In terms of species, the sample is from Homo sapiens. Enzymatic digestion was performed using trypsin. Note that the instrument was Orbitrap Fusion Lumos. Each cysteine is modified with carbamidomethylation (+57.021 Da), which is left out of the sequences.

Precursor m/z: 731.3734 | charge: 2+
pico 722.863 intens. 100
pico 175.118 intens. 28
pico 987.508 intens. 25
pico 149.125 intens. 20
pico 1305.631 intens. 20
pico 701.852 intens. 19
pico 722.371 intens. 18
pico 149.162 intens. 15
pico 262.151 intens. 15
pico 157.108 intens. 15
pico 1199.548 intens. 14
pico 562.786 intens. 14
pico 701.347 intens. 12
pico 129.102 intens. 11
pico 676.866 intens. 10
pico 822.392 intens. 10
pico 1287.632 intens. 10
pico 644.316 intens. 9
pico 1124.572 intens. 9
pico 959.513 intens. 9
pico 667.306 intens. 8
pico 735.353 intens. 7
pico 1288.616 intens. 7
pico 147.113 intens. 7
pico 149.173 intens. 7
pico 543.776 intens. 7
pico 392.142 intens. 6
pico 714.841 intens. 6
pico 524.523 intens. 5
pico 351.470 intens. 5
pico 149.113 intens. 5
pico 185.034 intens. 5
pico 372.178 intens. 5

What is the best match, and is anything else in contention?
RPCLISPYHYR [confident, 99%]

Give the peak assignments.
ion	m/z
precursor-NH3++	722.863
y1	175.118
b8	987.508
y10	1305.631
precursor-H2O++	722.371
y1-H2O	157.108
b9++	562.786
y6	822.392
b10	1287.632
b10++	644.316
b9	1124.572
a8	959.513
y5	735.353
y10-NH3	1288.616

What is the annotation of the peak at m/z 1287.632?
At m/z 1287.632: b10, corresponding to the first 10 residues (RPCLISPYHY), charge 1+.

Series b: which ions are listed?
b8, b9 and b10.

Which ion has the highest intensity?
The ion at m/z 722.863 is precursor-NH3++, corresponding to the whole peptide after loss of ammonia.

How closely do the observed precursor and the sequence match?
Error -1.7 ppm vs. calculated m/z 731.3746.